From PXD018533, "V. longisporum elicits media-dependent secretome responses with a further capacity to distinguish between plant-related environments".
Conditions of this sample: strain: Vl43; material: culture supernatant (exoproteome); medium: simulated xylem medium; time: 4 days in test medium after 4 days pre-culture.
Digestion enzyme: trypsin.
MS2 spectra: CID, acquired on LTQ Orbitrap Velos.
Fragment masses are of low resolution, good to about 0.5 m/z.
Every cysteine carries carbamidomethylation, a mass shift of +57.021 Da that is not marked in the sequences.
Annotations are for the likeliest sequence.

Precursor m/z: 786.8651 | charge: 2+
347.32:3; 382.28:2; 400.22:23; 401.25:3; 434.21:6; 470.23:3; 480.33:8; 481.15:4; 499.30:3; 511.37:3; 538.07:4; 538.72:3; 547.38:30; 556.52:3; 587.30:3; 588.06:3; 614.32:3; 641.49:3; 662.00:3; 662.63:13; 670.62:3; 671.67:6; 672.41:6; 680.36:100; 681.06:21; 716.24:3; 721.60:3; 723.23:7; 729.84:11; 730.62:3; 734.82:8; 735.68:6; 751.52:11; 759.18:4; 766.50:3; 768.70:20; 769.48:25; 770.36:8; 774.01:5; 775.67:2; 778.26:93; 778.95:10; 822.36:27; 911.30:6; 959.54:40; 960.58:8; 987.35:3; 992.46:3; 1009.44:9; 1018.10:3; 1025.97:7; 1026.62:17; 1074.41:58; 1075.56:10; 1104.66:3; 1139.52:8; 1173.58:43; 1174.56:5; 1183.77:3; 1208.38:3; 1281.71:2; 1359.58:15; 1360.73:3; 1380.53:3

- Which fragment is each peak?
  y3 347.32, b3-H2O 382.28, b3 400.22, b3 13C 401.25, y4 434.21, y8^2 480.33, b4 499.30, y5 547.38, y10^2 587.30, b5 614.32, y6 662.63, y11^2 680.36, y12^2 729.84, b6 751.52, precursor-H2O^2 778.26, y7 822.36, b7 911.30, y8 959.54, y8 13C 960.58, b8-NH3 1009.44, b8 1026.62, y9 1074.41, y9 13C 1075.56, b9 1139.52, y10 1173.58, y10 13C 1174.56, y11 1359.58, y11 13C 1360.73, b12-H2O 1380.53

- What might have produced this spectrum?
  NVWVDHCDLSATR
Match confidence: 99%

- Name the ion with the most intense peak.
  m/z: 680.36 | Ion: y11^2 | Description: the last 11 residues (WVDHCDLSATR), charge 2+

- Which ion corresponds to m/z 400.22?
  m/z: 400.22 | Ion: b3 | Description: the first 3 residues (NVW), charge 1+

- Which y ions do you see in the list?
  y3, y4, y5, y6, y7, y8, y9, y10, y11 and y12.